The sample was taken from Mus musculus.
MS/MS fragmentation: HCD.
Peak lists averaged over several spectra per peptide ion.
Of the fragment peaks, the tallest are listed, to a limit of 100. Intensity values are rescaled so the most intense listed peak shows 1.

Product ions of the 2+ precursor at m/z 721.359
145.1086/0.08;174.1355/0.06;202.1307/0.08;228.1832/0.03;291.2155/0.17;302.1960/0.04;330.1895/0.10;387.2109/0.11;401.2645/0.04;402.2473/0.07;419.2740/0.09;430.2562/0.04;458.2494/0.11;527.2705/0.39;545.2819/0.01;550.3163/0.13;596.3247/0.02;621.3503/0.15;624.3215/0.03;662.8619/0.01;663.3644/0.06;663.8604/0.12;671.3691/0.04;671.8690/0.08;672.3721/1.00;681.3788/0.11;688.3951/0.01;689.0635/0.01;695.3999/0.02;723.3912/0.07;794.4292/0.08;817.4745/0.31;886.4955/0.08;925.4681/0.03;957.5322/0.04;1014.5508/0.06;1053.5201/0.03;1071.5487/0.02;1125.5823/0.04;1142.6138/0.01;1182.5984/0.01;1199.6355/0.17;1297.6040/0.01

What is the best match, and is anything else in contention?
(itraq4)-GQGAS(ph)PVAMQK(itraq4) (99%)

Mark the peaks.
y1 291.2155; y2 419.2740; y3 550.3163; y4 621.3503; y6 817.4745; b1 202.1307; b2 330.1895; b3 387.2109; b4 458.2494; y2-H2O 401.2645; y2-NH3 402.2473; y7-H3PO4 886.4955; y8-H3PO4 957.5322; y9-H3PO4 1014.5508; y10-H3PO4 1142.6138; b5-H3PO4 527.2705; b6-H3PO4 624.3215; b7-H3PO4 723.3912; b8-H3PO4 794.4292; b9-H3PO4 925.4681; b10-H3PO4 1053.5201; a1 174.1355; a2 302.1960; a4 430.2562; prec-H3PO4++ 672.3721; cleaved tag 145.1086

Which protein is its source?
Vinculin (Vcl, Q64727), residues 342 to 352.

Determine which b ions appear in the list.
b1, b2, b3 and b4.

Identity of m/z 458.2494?
The peak at m/z 458.2494 is assigned to b4, which represents the first 4 residues (GQGA), charge 1+.

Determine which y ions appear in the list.
y1, y2, y3, y4 and y6.